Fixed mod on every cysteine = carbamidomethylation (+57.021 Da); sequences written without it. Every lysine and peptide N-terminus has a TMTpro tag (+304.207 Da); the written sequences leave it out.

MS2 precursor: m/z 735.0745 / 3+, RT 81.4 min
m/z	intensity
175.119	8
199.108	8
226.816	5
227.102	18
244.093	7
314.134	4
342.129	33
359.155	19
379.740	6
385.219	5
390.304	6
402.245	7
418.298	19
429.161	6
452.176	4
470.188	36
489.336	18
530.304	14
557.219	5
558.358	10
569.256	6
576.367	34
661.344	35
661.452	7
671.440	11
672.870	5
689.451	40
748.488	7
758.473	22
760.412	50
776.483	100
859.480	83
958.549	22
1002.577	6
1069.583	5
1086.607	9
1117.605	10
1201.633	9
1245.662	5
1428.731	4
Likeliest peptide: IASLSPEDQVVVMQNLR
Posterior probability: 0.99
Other candidates: none
Chemical formula: C89[13C]7H164N24[15N]2O30S | Monoisotopic mass: 2202.2003 Da | Precursor mass error: +0.6 ppm | Cleavages seen: 14 of 16 | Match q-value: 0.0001 | Protein: Iron-containing redox enzyme family protein (Bd2464, Q6MKD5) | Protein's organism: Bdellovibrio bacteriovorus | Measured neutral mass: 2202.202 Da | Residues whose order the peaks leave open: P6-E7, N15-L16
Peak labels:
- y1, 175.119
- y3, 402.245
- y4, 530.304
- y5, 661.344
- y6, 760.412
- y7, 859.480
- y8, 958.549
- y9, 1086.607
- y10, 1201.633
- b1, 418.298
- b2, 489.336
- b3, 576.367
- b4, 689.451
- b5, 776.483
- b7, 1002.577
- b8, 1117.605
- b9, 1245.662
- y3-17, 385.219
- y9-17, 1069.583
- b3-18, 558.358
- b4-18, 671.440
- b5-18, 758.473
- a1, 390.304
- a4, 661.452
- a5, 748.488
- internal PE-28, 199.108
- internal PE, 227.102
- internal DQ, 244.093
- internal SPE, 314.134
- internal PED, 342.129
- internal SPED, 429.161
- internal PEDQ, 470.188
- internal PEDQV, 569.256

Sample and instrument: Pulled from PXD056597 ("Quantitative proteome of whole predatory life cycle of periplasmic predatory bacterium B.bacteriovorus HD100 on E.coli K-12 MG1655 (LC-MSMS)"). The specimen is from Bdellovibrio bacteriovorus HD100. The sample: strain: HD100 and K-12 MG1655; material: cell pellet; genotype: wild type; medium: Ca/HEPES buffer. Proteolytic enzyme: trypsin. Acquired on Orbitrap Fusion Lumos.